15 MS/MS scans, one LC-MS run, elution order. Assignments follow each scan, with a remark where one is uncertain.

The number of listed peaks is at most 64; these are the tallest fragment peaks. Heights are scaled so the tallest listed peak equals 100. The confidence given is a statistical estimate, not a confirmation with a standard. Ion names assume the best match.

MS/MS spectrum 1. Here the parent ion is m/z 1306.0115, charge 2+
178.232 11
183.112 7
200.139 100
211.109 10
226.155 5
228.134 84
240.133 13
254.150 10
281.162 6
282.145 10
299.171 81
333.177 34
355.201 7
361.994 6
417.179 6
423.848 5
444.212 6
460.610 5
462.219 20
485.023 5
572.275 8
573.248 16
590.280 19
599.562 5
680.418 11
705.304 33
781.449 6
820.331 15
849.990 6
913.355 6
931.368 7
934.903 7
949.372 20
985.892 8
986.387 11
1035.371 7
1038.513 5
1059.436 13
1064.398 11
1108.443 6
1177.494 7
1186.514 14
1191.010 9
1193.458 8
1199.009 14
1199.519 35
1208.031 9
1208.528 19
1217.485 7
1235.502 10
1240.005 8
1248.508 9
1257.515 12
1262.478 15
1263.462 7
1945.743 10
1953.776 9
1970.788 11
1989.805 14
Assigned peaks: 333.177 (y3+), 462.219 (y4+), 590.280 (y5+), 705.304 (y6+), 820.331 (y7+), 949.372 (y8+), 1064.398 (y9+), 228.134 (b2+), 299.171 (b3+), 781.449 (b8+), 444.212 (y4-H2O+), 573.248 (y5-NH3+), 931.368 (y8-H2O+), 211.109 (b2-NH3+), 281.162 (b3-H2O+), 282.145 (b3-NH3+), 200.139 (a2+), 226.155 (int(KP)), 254.150 (int(PGV))
Best match: NLAKPGVTSTS[+79.9663]DS[+79.9663]EDEDDQEGEK
Posterior probability: 0.30
Next best: NLAKPGVTS[+79.9663]TSDS[+79.9663]EDEDDQEGEK, probability 0.30; NLAKPGVTST[+79.9663]SDS[+79.9663]EDEDDQEGEK, probability 0.20; NLAKPGVTS[+79.9663]TS[+79.9663]DSEDEDDQEGEK, probability 0.05
The peaks do not settle the modification site.

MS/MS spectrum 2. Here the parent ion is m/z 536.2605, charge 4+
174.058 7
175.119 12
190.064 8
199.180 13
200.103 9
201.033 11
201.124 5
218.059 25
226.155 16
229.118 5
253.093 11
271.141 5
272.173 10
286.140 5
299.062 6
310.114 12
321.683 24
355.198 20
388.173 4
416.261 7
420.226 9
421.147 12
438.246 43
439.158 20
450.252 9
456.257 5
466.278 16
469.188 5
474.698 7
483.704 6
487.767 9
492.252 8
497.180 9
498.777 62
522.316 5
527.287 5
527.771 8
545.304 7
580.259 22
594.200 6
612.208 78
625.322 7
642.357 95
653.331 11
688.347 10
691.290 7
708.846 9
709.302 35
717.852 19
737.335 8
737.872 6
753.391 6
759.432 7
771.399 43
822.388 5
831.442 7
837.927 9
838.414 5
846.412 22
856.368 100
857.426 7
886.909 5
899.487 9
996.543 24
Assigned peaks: 175.119 (y1+), 272.173 (y2+), 466.278 (y4+), 737.335 (y13++), 822.388 (y15++), 886.909 (y16++), 200.103 (b3+), 271.141 (b4+), 688.347 (y13-H3PO4++), 837.927 (y16-H3PO4++), 838.414 (b18-H3PO4++)
Best match: AAGAVEAVC[+57.0215]TGHTGKVS[+79.9663]PPPR
Posterior probability: 0.75
Next best: AAGAVEAVC[+57.0215]T[+79.9663]GHTGKVSPPPR, probability 0.05; AAGAVEAVC[+57.0215]TGHT[+79.9663]GKVSPPPR, probability 0.05
The peaks do not settle the modification site.
Probably mixed in: GC[+57.0215]FEC[+57.0215]C[+57.0215]IK/2 at m/z 537.22, with 218.059 (b2+), 420.226 (y3+), 580.259 (y4+), 709.302 (y5+), 856.368 (y6+)

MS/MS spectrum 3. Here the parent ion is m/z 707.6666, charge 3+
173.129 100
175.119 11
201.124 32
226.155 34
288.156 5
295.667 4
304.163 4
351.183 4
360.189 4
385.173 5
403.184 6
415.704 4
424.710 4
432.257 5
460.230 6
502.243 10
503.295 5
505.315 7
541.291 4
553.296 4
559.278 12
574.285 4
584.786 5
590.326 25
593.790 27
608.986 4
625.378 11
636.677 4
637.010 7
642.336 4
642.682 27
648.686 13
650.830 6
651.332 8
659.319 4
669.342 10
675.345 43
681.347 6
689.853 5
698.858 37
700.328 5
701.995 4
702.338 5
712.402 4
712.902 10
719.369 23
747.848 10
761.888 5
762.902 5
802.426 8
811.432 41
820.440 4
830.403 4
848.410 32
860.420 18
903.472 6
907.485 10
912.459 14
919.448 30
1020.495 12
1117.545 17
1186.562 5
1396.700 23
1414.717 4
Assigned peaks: 175.119 (y1+), 559.278 (y9++), 830.403 (y15++), 860.420 (b8+), 1117.545 (b11+), 593.790 (y10-H2O++), 1186.562 (b12-H3PO4+), 701.995 (p-NH3+++)
Best match: NSYPDLAVGSLS[+79.9663]DSVTIFR
Posterior probability: 0.15
Next best: NSYPDLAVGSLSDSVT[+79.9663]IFR, probability 0.10; NSYPDLAVGSLSDS[+79.9663]VTIFR, probability 0.10; LPSSSSEMGSQDGSPLRETR, probability 0.05

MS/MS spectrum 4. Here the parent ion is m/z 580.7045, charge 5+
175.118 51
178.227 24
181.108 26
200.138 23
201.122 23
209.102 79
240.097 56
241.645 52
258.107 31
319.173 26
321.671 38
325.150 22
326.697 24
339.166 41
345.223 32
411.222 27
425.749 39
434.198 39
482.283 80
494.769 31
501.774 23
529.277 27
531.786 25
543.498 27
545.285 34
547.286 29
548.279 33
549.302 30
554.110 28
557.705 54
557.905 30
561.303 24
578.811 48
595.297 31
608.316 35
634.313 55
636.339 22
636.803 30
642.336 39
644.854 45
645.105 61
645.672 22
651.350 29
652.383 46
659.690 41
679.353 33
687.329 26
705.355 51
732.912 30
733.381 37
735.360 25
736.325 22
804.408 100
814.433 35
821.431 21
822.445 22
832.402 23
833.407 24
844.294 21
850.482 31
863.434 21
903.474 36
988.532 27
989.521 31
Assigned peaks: 175.118 (y1+), 345.223 (y3+), 482.283 (y4+), 241.645 (y4++), 652.383 (y6+), 326.697 (y6++), 850.482 (y8+), 425.749 (y8++), 636.803 (y12++), 209.102 (b2+), 608.316 (b6+), 679.353 (b7+), 732.912 (b14++), 814.433 (b15++), 181.108 (a2+)
Best match: AHSAQIAKPIRPGHYPASS[+79.9663]PTAVHAVR
Posterior probability: 0.65
Next best: AHSAQIAKPIRPGHYPAS[+79.9663]SPTAVHAVR, probability 0.15; AHSAQIAKPIRPGHY[+79.9663]PASSPTAVHAVR, probability 0.05
The peaks do not settle the modification site.

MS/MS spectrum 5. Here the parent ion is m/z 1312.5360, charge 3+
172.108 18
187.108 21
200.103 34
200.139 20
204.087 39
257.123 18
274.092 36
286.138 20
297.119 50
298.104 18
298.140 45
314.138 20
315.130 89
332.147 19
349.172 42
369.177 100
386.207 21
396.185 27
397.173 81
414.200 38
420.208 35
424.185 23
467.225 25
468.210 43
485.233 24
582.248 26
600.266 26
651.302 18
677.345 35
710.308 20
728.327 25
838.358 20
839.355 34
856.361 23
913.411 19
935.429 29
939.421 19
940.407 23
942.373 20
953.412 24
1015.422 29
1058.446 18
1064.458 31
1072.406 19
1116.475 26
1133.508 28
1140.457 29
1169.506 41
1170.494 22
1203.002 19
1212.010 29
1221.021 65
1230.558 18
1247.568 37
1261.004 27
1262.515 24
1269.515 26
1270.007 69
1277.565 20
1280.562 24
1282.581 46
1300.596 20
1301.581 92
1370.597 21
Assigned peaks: 349.172 (y3+), 420.208 (y4+), 677.345 (y6+), 935.429 (y8+), 1064.458 (y9+), 200.103 (b2+), 315.130 (b3+), 414.200 (b4+), 485.233 (b5+), 600.266 (b6+), 728.327 (b7+), 1300.596 (b12+), 332.147 (y3-NH3+), 1133.508 (y10-H3PO4+), 1301.581 (y12-H3PO4+), 651.302 (y12-H3PO4++), 1269.515 (y23-H3PO4++), 297.119 (b3-H2O+), 298.104 (b3-NH3+), 396.185 (b4-H2O+), 397.173 (b4-NH3+), 467.225 (b5-H2O+), 468.210 (b5-NH3+), 582.248 (b6-H2O+), 710.308 (b7-H2O+), 838.358 (b8-H2O+), 839.355 (b8-NH3+), 939.421 (b9-H2O+), 940.407 (b9-NH3+), 1169.506 (b11-H2O+), 1170.494 (b11-NH3+), 1282.581 (b12-H2O+), 172.108 (a2+), 200.139 (int(AK)), 257.123 (int(QQ)), 286.138 (int(ADV)), 298.140 (int(PAE)), 1270.007 (y23-H3PO4++ isotope)
Best match: QADVADQQTTELPAENGETENQS[+79.9663]PAS[+79.9663]EEEKEAKSD
Posterior probability: 0.85
Next best: none

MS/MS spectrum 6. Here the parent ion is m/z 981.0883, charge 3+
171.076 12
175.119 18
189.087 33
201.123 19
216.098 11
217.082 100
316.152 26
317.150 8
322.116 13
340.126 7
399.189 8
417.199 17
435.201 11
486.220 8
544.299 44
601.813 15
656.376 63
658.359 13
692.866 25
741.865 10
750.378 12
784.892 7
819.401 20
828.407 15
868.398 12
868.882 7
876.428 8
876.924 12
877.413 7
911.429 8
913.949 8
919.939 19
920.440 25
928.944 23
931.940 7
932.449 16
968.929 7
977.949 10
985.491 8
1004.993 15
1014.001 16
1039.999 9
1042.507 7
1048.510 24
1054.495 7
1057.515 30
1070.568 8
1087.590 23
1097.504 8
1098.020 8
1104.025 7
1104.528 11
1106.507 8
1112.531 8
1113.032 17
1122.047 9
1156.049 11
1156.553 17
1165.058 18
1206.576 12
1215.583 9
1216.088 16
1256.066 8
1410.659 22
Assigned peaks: 175.119 (y1+), 656.376 (y6+), 1087.590 (y10+), 544.299 (y10++), 601.813 (y11++), 658.359 (y12++), 217.082 (b2+), 316.152 (b3+), 417.199 (b4+), 1070.568 (y10-NH3+), 692.866 (y13-H3PO4++), 750.378 (y14-H3PO4++), 1106.507 (y21-H3PO4++), 399.189 (b4-H2O+), 486.220 (b5-H2O+), 189.087 (a2+), 201.123 (int(VT)), 216.098 (int(SQ)), 317.150 (int(TSQ))
Best match: SEVTSQSGLS[+79.9663]NSSDS[+79.9663]LDSSTRPPSVTR
Posterior probability: 0.30
Next best: SEVTSQSGLSNSS[+79.9663]DS[+79.9663]LDSSTRPPSVTR, probability 0.25; SEVTSQSGLSNS[+79.9663]SDS[+79.9663]LDSSTRPPSVTR, probability 0.20; SEVTSQS[+79.9663]GLSNSSDS[+79.9663]LDSSTRPPSVTR, probability 0.10
The peaks do not settle the modification site.

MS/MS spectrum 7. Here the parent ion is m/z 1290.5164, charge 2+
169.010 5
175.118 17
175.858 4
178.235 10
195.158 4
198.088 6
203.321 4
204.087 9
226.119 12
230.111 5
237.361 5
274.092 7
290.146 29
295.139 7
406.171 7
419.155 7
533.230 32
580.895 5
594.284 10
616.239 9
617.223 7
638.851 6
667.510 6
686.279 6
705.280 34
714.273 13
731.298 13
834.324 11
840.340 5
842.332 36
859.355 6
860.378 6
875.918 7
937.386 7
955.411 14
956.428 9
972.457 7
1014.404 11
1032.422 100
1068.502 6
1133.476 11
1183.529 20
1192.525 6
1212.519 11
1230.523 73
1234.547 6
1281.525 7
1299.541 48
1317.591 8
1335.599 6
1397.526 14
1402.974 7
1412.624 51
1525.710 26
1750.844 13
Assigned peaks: 175.118 (y1+), 290.146 (y2+), 533.230 (y4+), 705.280 (y6+), 834.324 (y7+), 1032.422 (y9+), 1133.476 (y10+), 1230.523 (y11+), 1397.526 (y12+), 1014.404 (y9-H2O+), 1212.519 (y11-H2O+), 1299.541 (y12-H3PO4+), 1412.624 (y13-H3PO4+), 1525.710 (y14-H3PO4+), 875.918 (y16-H3PO4++), 198.088 (b2-H2O+), 419.155 (b4-NH3+), 731.298 (b7-H3PO4+), 859.355 (b8-H3PO4+), 226.119 (int(PQ))
Best match: QSYGES[+79.9663]PQLLS[+79.9663]PTPTEGDQDDR
Posterior probability: 0.95
Next best: none

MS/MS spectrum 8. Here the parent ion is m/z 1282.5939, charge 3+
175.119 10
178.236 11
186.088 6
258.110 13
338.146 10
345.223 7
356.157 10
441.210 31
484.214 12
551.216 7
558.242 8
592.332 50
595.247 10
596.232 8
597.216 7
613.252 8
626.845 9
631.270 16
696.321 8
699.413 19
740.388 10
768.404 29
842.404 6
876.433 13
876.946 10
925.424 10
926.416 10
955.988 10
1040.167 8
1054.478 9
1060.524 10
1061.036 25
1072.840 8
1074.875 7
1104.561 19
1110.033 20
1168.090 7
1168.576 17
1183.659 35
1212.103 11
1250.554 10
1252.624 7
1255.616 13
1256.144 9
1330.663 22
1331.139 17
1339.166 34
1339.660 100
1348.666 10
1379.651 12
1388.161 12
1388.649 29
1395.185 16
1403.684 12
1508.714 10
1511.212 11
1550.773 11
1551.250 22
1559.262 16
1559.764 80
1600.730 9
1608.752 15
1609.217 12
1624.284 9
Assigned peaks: 175.119 (y1+), 345.223 (y3+), 699.413 (y7+), 1183.659 (y12+), 592.332 (y12++), 925.424 (y18++), 1388.161 (y29++), 186.088 (b2+), 631.270 (b6+), 626.845 (y13-H3PO4++), 768.404 (y16-H3PO4++), 876.433 (y18-H3PO4++), 1168.090 (y25-H3PO4++), 1339.166 (y29-H3PO4++), 1379.651 (y29-NH3++), 1559.262 (y33-H3PO4++), 356.157 (b4-H2O+), 484.214 (b5-H2O+), 613.252 (b6-H2O+), 441.210 (int(PSQQ)), 1339.660 (y29-H3PO4++ isotope)
Best match: ANSTQEPSQQPASSGASPLSASEGPES[+79.9663]PGSSRPSVAGLR
Posterior probability: 0.90
Next best: none

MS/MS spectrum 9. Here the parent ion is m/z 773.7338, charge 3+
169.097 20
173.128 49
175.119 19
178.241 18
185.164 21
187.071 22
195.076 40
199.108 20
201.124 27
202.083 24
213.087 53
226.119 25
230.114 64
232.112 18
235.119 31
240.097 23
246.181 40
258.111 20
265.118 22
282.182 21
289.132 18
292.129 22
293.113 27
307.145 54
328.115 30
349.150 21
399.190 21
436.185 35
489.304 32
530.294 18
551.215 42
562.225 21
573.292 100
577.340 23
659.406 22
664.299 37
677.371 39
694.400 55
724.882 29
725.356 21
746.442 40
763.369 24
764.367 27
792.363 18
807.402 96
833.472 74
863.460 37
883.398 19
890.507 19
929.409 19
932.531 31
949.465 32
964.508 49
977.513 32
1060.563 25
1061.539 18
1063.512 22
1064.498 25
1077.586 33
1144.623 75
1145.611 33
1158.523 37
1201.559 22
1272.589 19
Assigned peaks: 489.304 (y4+), 659.406 (y6+), 746.442 (y7+), 833.472 (y8+), 932.531 (y9+), 1144.623 (y11+), 792.363 (b6+), 1272.589 (b11+), 240.097 (b2-NH3+), 694.400 (b6-H3PO4+), 1077.586 (b10-H3PO4+), 1158.523 (b10-NH3+), 399.190 (int(PDVS))
Best match: QQRVS[+79.9663]LPTANPDVSSGITQIK
Posterior probability: 0.90
Next best: none

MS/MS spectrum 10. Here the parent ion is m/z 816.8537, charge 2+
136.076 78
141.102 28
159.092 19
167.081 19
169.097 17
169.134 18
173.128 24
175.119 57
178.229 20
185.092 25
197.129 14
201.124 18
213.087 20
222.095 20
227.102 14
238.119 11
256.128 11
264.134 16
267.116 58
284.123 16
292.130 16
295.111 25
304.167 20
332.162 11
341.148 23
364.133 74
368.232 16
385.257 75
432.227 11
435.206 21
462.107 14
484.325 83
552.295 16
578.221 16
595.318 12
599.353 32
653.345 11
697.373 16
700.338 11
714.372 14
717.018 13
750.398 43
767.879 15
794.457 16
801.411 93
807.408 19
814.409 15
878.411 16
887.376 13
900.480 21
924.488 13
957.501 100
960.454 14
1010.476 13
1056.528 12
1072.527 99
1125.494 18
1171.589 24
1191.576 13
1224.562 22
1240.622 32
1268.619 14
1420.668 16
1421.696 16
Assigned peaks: 175.119 (y1+), 385.257 (y3+), 484.325 (y4+), 599.353 (y5+), 714.372 (y6+), 801.411 (y7+), 900.480 (y8+), 957.501 (y9+), 1072.527 (y10+), 1171.589 (y11+), 295.111 (b2+), 462.107 (b3+), 368.232 (y3-NH3+), 1240.622 (y12-H3PO4+), 364.133 (b3-H3PO4+), 578.221 (b5-H3PO4+), 267.116 (a2+), 169.134 (int(VP-CO)), 197.129 (int(VP)), 136.076 (imm Y)
Best match: MYS[+79.9663]VDGVSDDVPIR
Posterior probability: 0.99
Next best: none

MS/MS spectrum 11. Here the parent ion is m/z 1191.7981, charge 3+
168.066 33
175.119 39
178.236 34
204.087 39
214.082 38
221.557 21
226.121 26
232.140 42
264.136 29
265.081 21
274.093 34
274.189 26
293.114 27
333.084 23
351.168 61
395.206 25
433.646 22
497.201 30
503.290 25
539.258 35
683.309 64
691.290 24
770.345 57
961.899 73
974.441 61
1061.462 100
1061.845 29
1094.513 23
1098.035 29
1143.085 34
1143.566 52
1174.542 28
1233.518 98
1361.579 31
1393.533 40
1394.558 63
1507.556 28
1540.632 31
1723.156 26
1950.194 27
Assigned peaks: 175.119 (y1+), 232.140 (y2+), 395.206 (y3+), 539.258 (y5+), 683.309 (y7+), 770.345 (y8+), 974.441 (y10+), 1061.462 (y11+), 1233.518 (y13+), 1393.533 (y14+), 1540.632 (y15+), 961.899 (y19++), 1394.558 (y28++), 1507.556 (y30-H2O++), 214.082 (b3-H2O+), 293.114 (int(YE)), 333.084 (int(C[+57.0215]GD)), 497.201 (int(GFYE))
Best match: SSGFYEDPSSTGGPDS[+79.9663]PPSTFC[+57.0215]GDSGFSGSGSYGR
Posterior probability: 0.25
Next best: SSGFYEDPS[+79.9663]STGGPDSPPSTFC[+57.0215]GDSGFSGSGSYGR, probability 0.15; SS[+79.9663]GFYEDPSSTGGPDSPPSTFC[+57.0215]GDSGFSGSGSYGR, probability 0.15; S[+79.9663]SGFYEDPSSTGGPDSPPSTFC[+57.0215]GDSGFSGSGSYGR, probability 0.10
The peaks do not settle the modification site.

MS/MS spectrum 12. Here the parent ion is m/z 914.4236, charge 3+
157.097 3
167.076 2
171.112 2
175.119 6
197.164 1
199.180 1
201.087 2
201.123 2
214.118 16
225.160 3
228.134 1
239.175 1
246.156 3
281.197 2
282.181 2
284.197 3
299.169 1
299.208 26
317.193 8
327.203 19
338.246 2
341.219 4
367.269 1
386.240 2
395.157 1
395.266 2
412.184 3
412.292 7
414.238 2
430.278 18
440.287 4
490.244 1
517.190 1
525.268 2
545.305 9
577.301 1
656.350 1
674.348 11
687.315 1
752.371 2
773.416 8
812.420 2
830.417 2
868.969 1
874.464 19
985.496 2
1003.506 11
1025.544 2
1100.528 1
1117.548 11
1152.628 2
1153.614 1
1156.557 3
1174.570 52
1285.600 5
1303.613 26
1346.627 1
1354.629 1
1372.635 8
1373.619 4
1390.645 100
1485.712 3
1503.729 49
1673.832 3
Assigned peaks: 201.123 (b2+), 1303.613 (b13+), 1390.645 (b14+), 1503.729 (b15+), 1673.832 (b17+), 1285.600 (b13-H2O+), 1372.635 (b14-H2O+), 1373.619 (b14-NH3+), 1485.712 (b15-H2O+)
Best match: VTNLMTGQTANATSLLGT[+79.9663]VTDT[+79.9663]FPK
Posterior probability: 0.30
Next best: VTNLMTGQTANATSLLGTVT[+79.9663]DT[+79.9663]FPK, probability 0.15; VTNLMTGQTANATSLLGT[+79.9663]VT[+79.9663]DTFPK, probability 0.10
The peaks do not settle the modification site.

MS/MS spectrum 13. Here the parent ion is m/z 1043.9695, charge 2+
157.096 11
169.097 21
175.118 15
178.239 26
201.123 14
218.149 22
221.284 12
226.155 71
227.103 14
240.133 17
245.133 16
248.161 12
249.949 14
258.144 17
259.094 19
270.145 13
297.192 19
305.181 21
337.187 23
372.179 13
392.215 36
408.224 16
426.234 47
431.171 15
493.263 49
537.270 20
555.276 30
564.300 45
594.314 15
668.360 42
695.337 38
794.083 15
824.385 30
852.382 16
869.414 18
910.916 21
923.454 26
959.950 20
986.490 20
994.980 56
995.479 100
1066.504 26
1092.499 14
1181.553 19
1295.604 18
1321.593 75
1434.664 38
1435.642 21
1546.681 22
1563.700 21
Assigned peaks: 218.149 (y2+), 305.181 (y3+), 392.215 (y4+), 493.263 (y5+), 564.300 (y6+), 695.337 (y7+), 824.385 (y8+), 1066.504 (y10+), 1181.553 (y11+), 169.097 (b2+), 297.192 (b3+), 426.234 (b4+), 555.276 (b5+), 668.360 (b6+), 201.123 (y2-NH3+), 1321.593 (y13-H3PO4+), 1434.664 (y14-H3PO4+), 1563.700 (y15-H3PO4+), 408.224 (b4-H2O+), 537.270 (b5-H2O+), 923.454 (b9-H3PO4+), 994.980 (p-H3PO4++), 226.155 (int(PK)), 240.133 (int(KE-H2O)), 258.144 (int(KE)), 259.094 (int(EE)), 372.179 (int(EEL)), 995.479 (p-H3PO4++ isotope)
Best match: APKEELAS[+79.9663]DLEEMATSSAK
Posterior probability: 0.99
Next best: none

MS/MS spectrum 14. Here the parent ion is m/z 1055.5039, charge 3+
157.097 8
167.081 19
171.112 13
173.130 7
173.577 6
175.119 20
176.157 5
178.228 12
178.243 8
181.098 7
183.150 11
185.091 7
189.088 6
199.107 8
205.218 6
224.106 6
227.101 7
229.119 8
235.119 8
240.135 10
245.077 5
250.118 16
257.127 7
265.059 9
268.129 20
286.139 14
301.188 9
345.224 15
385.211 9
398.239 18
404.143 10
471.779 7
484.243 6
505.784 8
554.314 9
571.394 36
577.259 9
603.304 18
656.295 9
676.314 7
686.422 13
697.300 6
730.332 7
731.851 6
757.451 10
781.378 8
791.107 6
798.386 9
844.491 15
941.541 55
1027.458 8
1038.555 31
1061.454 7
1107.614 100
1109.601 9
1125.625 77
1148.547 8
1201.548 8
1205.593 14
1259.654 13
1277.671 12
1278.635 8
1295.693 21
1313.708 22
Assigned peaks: 175.119 (y1+), 345.224 (y3+), 571.394 (y5+), 686.422 (y6+), 757.451 (y7+), 844.491 (y8+), 941.541 (y9+), 1205.593 (y11+), 603.304 (y11++), 505.784 (y10-H3PO4++), 1107.614 (y11-H3PO4+), 554.314 (y11-H3PO4++), 1295.693 (y13-H3PO4+), 189.088 (a2+), 268.129 (int(GVE-H2O)), 286.139 (int(GVE)), 385.211 (int(PSTV)), 404.143 (int(SSND)), 484.243 (int(PTPST))
Best match: DTSSNDINGGVEPTPSTVSTPS[+79.9663]PSADLLGLR
Posterior probability: 0.90
Next best: none

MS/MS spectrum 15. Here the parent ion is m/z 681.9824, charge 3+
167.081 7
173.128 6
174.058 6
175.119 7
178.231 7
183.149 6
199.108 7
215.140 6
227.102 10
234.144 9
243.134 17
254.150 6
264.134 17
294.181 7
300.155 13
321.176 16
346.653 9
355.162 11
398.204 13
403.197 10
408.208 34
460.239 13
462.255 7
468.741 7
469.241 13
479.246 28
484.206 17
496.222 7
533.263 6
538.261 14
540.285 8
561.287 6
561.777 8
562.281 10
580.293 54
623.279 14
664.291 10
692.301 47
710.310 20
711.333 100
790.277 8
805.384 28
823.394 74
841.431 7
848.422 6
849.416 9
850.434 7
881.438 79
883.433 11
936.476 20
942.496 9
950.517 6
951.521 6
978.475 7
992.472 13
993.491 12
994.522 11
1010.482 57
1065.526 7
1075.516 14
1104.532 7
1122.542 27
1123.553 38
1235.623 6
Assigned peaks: 234.144 (y2+), 321.176 (y3+), 408.208 (y4+), 479.246 (y5+), 580.293 (y6+), 711.333 (y7+), 881.438 (y9+), 1010.482 (y10+), 562.281 (y11++), 992.472 (y10-H2O+), 167.081 (b2-H3PO4+), 264.134 (b3-H3PO4+), 623.279 (b7-H3PO4+), 710.310 (b8-H3PO4+), 790.277 (b8-H2O+), 823.394 (b9-H3PO4+), 936.476 (b10-H3PO4+), 1065.526 (b11-H3PO4+), 1122.542 (b12-H3PO4+), 1235.623 (b13-H3PO4+), 215.140 (int(LE-CO)), 243.134 (int(LE)), 300.155 (int(LEG)), 403.197 (int(GIMT))
Best match: S[+79.9663]PPSGSQSLLEGIMTASSSK
Posterior probability: 0.95
Next best: none

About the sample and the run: Source species: Mus musculus. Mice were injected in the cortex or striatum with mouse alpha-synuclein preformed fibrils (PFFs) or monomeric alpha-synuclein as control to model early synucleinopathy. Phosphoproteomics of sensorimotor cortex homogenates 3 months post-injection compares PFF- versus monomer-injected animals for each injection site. The protease here was trypsin. Spectra from Orbitrap Fusion Lumos, fragmentation method HCD.